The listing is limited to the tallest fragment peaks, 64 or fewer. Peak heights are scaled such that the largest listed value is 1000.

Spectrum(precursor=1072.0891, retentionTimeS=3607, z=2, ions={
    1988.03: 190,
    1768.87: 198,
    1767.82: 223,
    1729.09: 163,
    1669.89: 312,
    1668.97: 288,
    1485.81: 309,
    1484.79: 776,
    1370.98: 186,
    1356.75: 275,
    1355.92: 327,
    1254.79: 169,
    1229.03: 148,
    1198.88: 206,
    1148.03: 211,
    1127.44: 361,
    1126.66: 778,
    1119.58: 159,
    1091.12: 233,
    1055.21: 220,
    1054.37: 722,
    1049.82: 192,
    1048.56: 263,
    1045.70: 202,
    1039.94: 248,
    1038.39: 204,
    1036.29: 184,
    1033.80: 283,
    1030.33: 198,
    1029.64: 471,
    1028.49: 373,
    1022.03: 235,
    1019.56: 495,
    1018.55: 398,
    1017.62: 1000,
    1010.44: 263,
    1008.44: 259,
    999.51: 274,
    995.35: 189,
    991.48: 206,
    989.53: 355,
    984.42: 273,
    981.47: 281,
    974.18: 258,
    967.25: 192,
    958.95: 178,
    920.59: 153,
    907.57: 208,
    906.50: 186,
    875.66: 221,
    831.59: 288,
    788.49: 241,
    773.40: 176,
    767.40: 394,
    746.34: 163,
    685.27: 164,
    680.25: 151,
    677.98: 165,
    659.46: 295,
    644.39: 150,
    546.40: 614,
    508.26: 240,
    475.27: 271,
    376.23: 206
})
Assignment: [TMTpro]-AVAIETQPAQGELDAVAR 0.99
Calculated monoisotopic mass: 2142.1605 Da
Explained intensity: 41%
Backbone bonds with an ion: 10 of 17
Protein match: Microtubule-associated protein 6 (MAP6, Q96JE9)
Protein's organism: Homo sapiens
Observed mass: 2142.164 Da
Ion assignments:
376.23	b1
475.27	b2
546.40	b3
644.39	y6
659.46	b4
773.40	y7
788.49	b5
875.66	y17-H2O++
999.51	b7-H2O
1017.62	b7
1018.55	b7 M+1
1029.64	y10
1126.66	y11
1254.79	y12
1355.92	y13
1356.75	y13 M+1
1484.79	y14
1485.81	y14 M+1
1668.97	y16
1669.89	y16 M+1

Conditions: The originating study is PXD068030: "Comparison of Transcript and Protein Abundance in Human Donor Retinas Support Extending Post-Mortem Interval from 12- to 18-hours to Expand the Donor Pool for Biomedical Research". Sample species: Homo sapiens. Peptides were produced with trypsin as the protease. MS2 spectra: CID, acquired on Orbitrap Eclipse. Fragment m/z values are accurate only to about 0.5.